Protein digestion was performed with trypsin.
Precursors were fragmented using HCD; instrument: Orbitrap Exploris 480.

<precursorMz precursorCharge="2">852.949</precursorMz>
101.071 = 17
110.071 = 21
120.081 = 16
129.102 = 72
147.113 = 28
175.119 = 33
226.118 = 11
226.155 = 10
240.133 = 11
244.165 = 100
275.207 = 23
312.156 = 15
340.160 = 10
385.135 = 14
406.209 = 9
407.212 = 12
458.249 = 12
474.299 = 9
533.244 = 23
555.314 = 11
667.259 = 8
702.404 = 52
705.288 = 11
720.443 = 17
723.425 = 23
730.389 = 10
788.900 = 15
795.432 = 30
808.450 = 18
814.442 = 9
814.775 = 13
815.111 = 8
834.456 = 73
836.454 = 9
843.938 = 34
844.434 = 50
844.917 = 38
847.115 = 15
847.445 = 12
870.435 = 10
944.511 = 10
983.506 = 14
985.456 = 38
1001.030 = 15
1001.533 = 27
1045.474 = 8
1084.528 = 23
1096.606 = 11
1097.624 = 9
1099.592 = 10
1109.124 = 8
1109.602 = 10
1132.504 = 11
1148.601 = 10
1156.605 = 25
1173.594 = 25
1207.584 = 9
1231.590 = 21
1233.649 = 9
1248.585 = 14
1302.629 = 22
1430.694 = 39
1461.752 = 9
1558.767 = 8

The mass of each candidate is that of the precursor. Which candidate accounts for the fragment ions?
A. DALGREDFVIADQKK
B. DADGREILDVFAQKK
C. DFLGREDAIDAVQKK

Answer: B (DADGREILDVFAQKK).

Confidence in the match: 99%
Ions assigned: immonium Q 101.071 | immonium F 120.081 | y1-18 129.102 | y1 147.113 | y2 275.207 | y4 474.299 | y12(2+) 702.404 | y6 720.443 | y14(2+) 795.432 | parent-18(2+) 843.938 | parent-17(2+) 844.434 | b8 870.435 | b9 985.456 | b10 1084.528 | b11 1231.590 | b12 1302.629 | b13 1430.694 | b14 1558.767